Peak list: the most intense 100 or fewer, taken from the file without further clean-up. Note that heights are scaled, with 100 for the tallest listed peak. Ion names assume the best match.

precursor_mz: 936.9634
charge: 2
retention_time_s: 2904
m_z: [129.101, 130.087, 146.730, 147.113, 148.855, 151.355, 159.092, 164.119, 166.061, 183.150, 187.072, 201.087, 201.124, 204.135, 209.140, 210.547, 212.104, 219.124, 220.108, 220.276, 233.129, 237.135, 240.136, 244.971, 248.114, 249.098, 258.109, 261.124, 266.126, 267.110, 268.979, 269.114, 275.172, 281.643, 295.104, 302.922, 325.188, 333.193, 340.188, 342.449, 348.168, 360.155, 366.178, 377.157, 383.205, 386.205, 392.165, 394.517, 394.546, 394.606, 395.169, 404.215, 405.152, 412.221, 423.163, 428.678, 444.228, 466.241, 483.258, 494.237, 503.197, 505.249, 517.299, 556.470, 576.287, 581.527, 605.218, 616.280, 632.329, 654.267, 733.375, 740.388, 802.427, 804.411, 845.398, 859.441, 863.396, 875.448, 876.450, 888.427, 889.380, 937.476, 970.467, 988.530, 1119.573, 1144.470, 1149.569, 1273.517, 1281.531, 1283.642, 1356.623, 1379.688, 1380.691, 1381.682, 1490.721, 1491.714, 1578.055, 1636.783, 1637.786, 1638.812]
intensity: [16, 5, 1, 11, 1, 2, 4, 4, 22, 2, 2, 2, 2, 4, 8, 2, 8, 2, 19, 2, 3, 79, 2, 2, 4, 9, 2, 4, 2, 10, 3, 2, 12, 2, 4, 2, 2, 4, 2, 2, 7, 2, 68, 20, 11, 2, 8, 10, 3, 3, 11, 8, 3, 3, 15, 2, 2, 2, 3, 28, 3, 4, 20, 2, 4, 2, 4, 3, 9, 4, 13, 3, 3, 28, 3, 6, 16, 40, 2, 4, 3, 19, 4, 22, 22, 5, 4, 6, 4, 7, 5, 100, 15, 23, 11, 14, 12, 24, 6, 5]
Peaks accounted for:
  1379.688 y13
  237.135 b2
  366.178 b3
  875.448 y9
  804.411 y8
  494.237 b4
  1636.783 y15
  1381.682 y13 iso2
  988.530 y10
  1119.573 y11
  517.299 y5
  377.157 internal HEQ-H2O
  129.101 y1-H2O
  1380.691 y13 iso1
  1491.714 y14-NH3 iso1
  733.375 y7
  275.172 y3
  1490.721 y14-NH3
  395.169 internal HEQ
  147.113 y1
  267.110 internal HE
  249.098 internal HE-H2O
  632.329 y6
  209.140 a2
  392.165 internal PYM
  404.215 y4
  348.168 b3-H2O
  1637.786 y15 iso1
  130.087 y1-NH3
  1356.623 b12
  261.124 internal PY
  576.287 internal PYMIA
  505.249 internal PYMI
  233.129 internal PY-CO
  466.241 a4
  201.124 y2-NH3
  187.072 internal EG
  386.205 y4-H2O
  258.109 internal EQ
  876.450 y9 iso1
  219.124 b2-H2O
Interpretation: VHEQPYMIAATDLEGAK
Conf.: confident, 99%
Calculated mass: 1871.9087 Da; Error: +1.9 ppm; Measured neutral mass: 1871.912 Da; Residues the ladder does not order: V1-H2, P5-Y6, G15-A16

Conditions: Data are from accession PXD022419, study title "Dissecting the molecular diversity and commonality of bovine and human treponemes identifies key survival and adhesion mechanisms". The digesting enzyme was trypsin. For these measurements the instrument was Q Exactive.